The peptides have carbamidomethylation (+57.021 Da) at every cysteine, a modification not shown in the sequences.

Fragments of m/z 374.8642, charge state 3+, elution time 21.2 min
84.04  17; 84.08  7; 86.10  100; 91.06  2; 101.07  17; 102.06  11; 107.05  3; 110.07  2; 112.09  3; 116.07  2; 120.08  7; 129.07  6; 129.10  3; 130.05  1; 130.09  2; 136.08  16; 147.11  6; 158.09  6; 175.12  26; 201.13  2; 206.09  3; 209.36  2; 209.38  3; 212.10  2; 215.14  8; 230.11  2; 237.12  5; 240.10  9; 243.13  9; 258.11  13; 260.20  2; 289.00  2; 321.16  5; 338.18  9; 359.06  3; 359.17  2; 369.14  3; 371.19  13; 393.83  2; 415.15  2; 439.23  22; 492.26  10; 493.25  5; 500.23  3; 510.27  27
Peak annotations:
| m/z | ion |
|---|---|
| 175.12 | y1 +R |
| 338.18 | y2 +Y |
| 439.23 | y3 +T |
| 510.27 | y4 +A |
| 243.13 | b2 +LE |
| 371.19 | b3 +Q |
| 500.23 | b4 +E |
| 158.09 | y1-NH3 |
| 321.16 | y2-NH3 |
| 492.26 | y4-H2O |
| 215.14 | a2 |
| 230.11 | internal-EQ-CO |
| 240.10 | internal-EQ-H2O |
| 258.11 | internal-EQ |
| 84.04 | imm E-H2O |
| 86.10 | imm L/I |
| 101.07 | imm Q |
| 102.06 | imm E |
| 112.09 | imm R-NH3 |
| 136.08 | imm Y |
Assignment: LEQEIATYR (99%)
Chemical formula: C49H79N13O17
Calculated monoisotopic mass: 1121.5717 Da
Precursor mass error: -0.8 ppm
Share of listed intensity explained: 81%
Measured neutral mass: 1121.571 Da
Residues whose order the peaks leave open: L1-E2

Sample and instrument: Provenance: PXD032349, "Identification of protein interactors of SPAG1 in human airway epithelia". Organism of origin: Homo sapiens. Protease: trypsin. Fragmentation was carried out by HCD, with Q Exactive HF as the instrument.